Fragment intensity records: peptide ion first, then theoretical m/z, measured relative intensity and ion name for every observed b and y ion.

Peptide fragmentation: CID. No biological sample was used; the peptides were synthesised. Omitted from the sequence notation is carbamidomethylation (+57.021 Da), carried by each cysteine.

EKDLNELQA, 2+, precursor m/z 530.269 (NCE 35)
218.1135 | 140 [y2]
258.1448 | 20 [b2]
331.1976 | 160 [y3]
365.1743 | 40 [b6^2+]
373.1718 | 20 [b3]
421.7163 | 60 [b7^2+]
460.2402 | 210 [y4]
465.7482 | 30 [y8^2+]
486.2558 | 1000 [b4]
574.2831 | 90 [y5]
600.2988 | 90 [b5]
687.3672 | 30 [y6]
729.3414 | 100 [b6]
802.3941 | 130 [y7]
842.4254 | 230 [b7]
970.4840 | 10 [b8]

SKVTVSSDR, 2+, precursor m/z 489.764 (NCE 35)
175.1190 | 60 [y1]
216.1343 | 360 [b2]
258.1630 | 10 [b5^2+]
290.1459 | 20 [y2]
315.2027 | 290 [b3]
377.1779 | 70 [y3]
382.2009 | 20 [y7^2+]
402.7085 | 10 [b8^2+]
416.2504 | 100 [b4]
446.2484 | 100 [y8^2+]
464.2100 | 360 [y4]
515.3188 | 150 [b5]
563.2784 | 200 [y5]
602.3508 | 30 [b6]
664.3260 | 1000 [y6]
763.3945 | 1000 [y7]
804.4098 | 80 [b8]

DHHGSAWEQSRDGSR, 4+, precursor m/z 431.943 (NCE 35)
131.5791 | 10 [y2^2+]
175.1190 | 20 [y1]
195.5797 | 20 [b3^2+]
224.0904 | 10 [b4^2+]
253.0931 | 30 [b2]
267.6064 | 80 [b5^2+]
269.1352 | 10 [y7^3+]
295.6539 | 30 [y5^2+]
303.1250 | 110 [b6^2+]
312.1494 | 10 [y8^3+]
319.1725 | 80 [y3]
339.1699 | 120 [y6^2+]
374.1758 | 280 [y9^3+]
379.1566 | 10 [b10^3+]
390.1520 | 50 [b3]
396.1646 | 160 [b7^2+]
397.8549 | 40 [y10^3+]
403.1992 | 520 [y7^2+]
447.1735 | 30 [b4]
460.6859 | 100 [b8^2+]
467.7205 | 1000 [y8^2+]
469.5326 | 20 [b12^3+]
488.5397 | 10 [b13^3+]
491.5590 | 40 [y13^3+]
517.5504 | 30 [b14^3+]
524.7152 | 20 [b9^2+]
534.2055 | 50 [b5]
537.2454 | 20 [y14^3+]
560.7601 | 400 [y9^2+]
590.3005 | 10 [y5]
596.2787 | 200 [y10^2+]
605.2427 | 90 [b6]
639.7947 | 10 [y11^2+]
791.3220 | 20 [b7]

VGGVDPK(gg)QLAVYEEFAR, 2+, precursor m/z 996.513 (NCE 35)
393.2245 | 20 [y3]
428.2140 | 30 [b5]
522.2671 | 30 [y4]
651.3097 | 50 [y5]
734.3832 | 30 [y11^2+]
767.4046 | 40 [b7]
782.9095 | 1000 [y12^2+]
814.3730 | 220 [y6]
840.4230 | 100 [y13^2+]
889.9572 | 10 [y14^2+]
895.4632 | 40 [b8]
909.4570 | 10 [b16^2+]
913.4414 | 110 [y7]
918.4680 | 40 [y15^2+]
946.9787 | 20 [y16^2+]
984.4785 | 100 [y8]
1008.5472 | 20 [b9]
1079.5844 | 30 [b10]
1097.5626 | 110 [y9]
1178.6528 | 70 [b11]
1225.6212 | 100 [y10]
1341.7162 | 20 [b12]
1470.7587 | 10 [b13]
1564.8118 | 130 [y12]
1679.8387 | 20 [y13]

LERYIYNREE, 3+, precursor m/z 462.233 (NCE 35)
148.0604 | 22 [y1]
243.1339 | 67 [b2]
274.1272 | 44 [y4^2+]
277.1030 | 44 [y2]
281.6528 | 44 [b4^2+]
338.1949 | 267 [b5^2+]
355.6588 | 378 [y5^2+]
399.2350 | 44 [b3]
412.2009 | 44 [y6^2+]
419.7265 | 200 [b6^2+]
433.2041 | 178 [y3]
547.2471 | 1000 [y4]
554.7985 | 156 [b8^2+]
562.2984 | 222 [b4]
571.7831 | 711 [y8^2+]
619.3198 | 355 [b9^2+]
636.3044 | 733 [y9^2+]
675.3824 | 422 [b5]
710.3104 | 889 [y5]
838.4457 | 44 [b6]

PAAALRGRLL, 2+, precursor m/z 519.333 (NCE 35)
169.0972 | 170 [b2]
240.1343 | 210 [b3]
245.1860 | 50 [y2]
290.6819 | 30 [b6^2+]
307.7085 | 20 [y5^2+]
311.1714 | 150 [b4]
364.2505 | 40 [y6^2+]
397.2432 | 1000 [b8^2+]
399.7690 | 30 [y7^2+]
401.2871 | 50 [y3]
424.2554 | 100 [b5]
435.2876 | 100 [y8^2+]
453.7852 | 460 [b9^2+]
458.3085 | 340 [y4]
470.8062 | 130 [y9^2+]
580.3566 | 160 [b6]
614.4097 | 30 [y5]
637.3780 | 10 [b7]
727.4937 | 10 [y6]
793.4791 | 40 [b8]
869.5679 | 20 [y8]
906.5632 | 40 [b9]
940.6050 | 20 [y9]

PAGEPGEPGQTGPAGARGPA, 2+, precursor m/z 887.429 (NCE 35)
355.1612 | 160 [b4]
400.2303 | 30 [y4]
452.2140 | 40 [b5]
471.2674 | 20 [y5]
491.7569 | 20 [y11^2+]
509.2354 | 20 [b6]
528.2889 | 50 [y6]
568.7940 | 120 [y13^2+]
599.3260 | 30 [y7]
633.3153 | 20 [y14^2+]
638.2780 | 320 [b7]
696.3787 | 90 [y8]
710.3524 | 920 [y16^2+]
735.3308 | 30 [b8]
753.4002 | 160 [y9]
765.8684 | 100 [b17^2+]
774.8737 | 50 [y17^2+]
792.3522 | 30 [b9]
794.3792 | 100 [b18^2+]
803.3844 | 120 [y18^2+]
838.9030 | 80 [y19^2+]
842.9055 | 190 [b19^2+]
854.4479 | 280 [y10]
920.4108 | 40 [b10]
982.5065 | 30 [y11]
1021.4585 | 60 [b11]
1039.5280 | 30 [y12]
1078.4800 | 30 [b12]
1136.5807 | 1000 [y13]
1246.5698 | 20 [b14]
1265.6233 | 30 [y14]
1303.5913 | 20 [b15]
1322.6448 | 30 [y15]
1374.6284 | 20 [b16]
1419.6975 | 410 [y16]
1548.7401 | 10 [y17]

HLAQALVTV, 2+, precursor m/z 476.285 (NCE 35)
219.1339 | 440 [y2]
318.2024 | 120 [y3]
367.2214 | 170 [b7^2+]
417.7452 | 1000 [b8^2+]
431.2864 | 10 [y4]
450.2459 | 10 [b4]
521.2831 | 20 [b5]
634.3671 | 210 [b6]
733.4355 | 790 [b7]
834.4832 | 80 [b8]

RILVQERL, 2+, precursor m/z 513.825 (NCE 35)
288.2030 | 294 [y2]
383.2765 | 118 [b3]
448.2773 | 1000 [b7^2+]
482.3449 | 235 [b4]
610.4035 | 235 [b5]
644.3726 | 59 [y5]
739.4461 | 471 [b6]
757.4567 | 235 [y6]
870.5407 | 235 [y7]

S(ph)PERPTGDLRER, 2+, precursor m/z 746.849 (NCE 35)
550.2021 | 60 [b4]
573.3467 | 190 [y4]
614.8233 | 340 [y10^2+]
647.2549 | 20 [b5]
659.7930 | 20 [b11^2+]
663.3497 | 250 [y11^2+]
688.3737 | 1000 [y5]
920.3510 | 100 [b8]
943.4955 | 20 [y8]
1318.5787 | 10 [b11]